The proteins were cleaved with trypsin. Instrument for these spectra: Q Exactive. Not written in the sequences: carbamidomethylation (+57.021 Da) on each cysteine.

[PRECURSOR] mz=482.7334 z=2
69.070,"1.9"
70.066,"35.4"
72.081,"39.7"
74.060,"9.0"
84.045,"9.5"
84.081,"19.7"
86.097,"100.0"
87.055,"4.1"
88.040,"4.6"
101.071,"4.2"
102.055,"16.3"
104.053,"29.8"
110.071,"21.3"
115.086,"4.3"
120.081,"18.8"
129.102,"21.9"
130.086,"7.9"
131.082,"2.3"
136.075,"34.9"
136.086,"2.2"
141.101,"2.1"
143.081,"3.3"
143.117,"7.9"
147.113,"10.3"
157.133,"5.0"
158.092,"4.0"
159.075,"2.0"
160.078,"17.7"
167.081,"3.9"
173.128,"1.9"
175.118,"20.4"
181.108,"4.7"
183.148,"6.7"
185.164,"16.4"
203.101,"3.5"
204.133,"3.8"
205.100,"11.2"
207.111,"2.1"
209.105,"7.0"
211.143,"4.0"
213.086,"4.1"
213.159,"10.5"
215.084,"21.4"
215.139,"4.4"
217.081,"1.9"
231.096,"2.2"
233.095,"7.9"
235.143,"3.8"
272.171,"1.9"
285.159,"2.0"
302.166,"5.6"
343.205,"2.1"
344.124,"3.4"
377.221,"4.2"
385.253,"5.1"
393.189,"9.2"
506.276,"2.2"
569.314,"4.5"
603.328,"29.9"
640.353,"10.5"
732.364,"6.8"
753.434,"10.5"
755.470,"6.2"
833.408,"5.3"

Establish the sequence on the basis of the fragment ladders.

The precursor sits at m/z 482.7334 with charge 2+, so the neutral mass is 963.452 Da.

Reading from the C-terminal end, the y series starts at water plus a proton (19.018):
y1 175.118: +156.100 = R
y3 393.189: +218.071 = a gap that may be A + M(+15.99), or M + S (this step gives no order)
y4 506.276: +113.087 = L/I
y5 603.328: +97.052 = P
y6 732.364: +129.036 = E
y7 833.408: +101.044 = T
The last y ion falls 131.05 short of MH+, which corresponds to M

These steps get as far as MTEPL<gap 218.071>R, leaving the gaps open. Leu and Ile weigh the same, so both are written L.

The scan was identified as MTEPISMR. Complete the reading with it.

SM accounts for the 218.071 gap (calc. 218.073).
Its calculated mass is 963.452 Da, and the precursor gives 963.452.

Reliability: confident
Annotation: imm P (70.066) | imm T (74.060) | imm E-H2O (84.045) | imm L/I (86.097) | imm E (102.055) | imm M (104.053) | y1-NH3 (158.092) | y1 (175.118) | internal PI-CO (183.148) | internal TE-CO (203.101) | a2 (205.100) | internal PI (211.143) | internal TE-H2O (213.086) | b2-H2O (215.084) | internal TE (231.096) | b2 (233.095) | y5²⁺ (302.166) | b3-H2O (344.124) | y3 (393.189) | y4 (506.276) | y5 (603.328) | y6 (732.364) | y7 (833.408)